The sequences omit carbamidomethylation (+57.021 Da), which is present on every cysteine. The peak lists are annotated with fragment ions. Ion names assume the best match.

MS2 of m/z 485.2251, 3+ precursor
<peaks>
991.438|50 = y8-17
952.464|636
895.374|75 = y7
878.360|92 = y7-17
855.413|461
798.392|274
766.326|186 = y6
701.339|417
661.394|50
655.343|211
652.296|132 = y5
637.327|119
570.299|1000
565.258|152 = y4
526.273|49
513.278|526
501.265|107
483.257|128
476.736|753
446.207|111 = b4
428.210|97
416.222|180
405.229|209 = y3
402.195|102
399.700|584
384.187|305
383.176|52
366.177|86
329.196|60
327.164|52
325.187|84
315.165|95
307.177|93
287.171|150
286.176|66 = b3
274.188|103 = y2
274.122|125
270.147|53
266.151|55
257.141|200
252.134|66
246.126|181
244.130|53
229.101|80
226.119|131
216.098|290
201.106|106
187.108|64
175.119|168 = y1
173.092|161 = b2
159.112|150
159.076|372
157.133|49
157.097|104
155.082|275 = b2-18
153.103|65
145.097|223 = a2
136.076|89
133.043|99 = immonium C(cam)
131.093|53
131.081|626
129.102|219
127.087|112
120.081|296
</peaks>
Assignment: TAICIENSCMVR (prob. 99%)
Chemical formula: C57H100N18O20S3 | Calculated mass: 1452.6523 Da | Mass error: +0.8 ppm | Matched intensity: 17% | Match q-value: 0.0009

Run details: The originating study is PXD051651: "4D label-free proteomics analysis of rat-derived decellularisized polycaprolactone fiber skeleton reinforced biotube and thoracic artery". The analysed material came from Rattus norvegicus. Experimental condition: material: decellularized polycaprolactone fiber reinforced biotube. Cleavage enzyme: trypsin. The peptide ions were fragmented by HCD; the mass spectrometer was Orbitrap Fusion.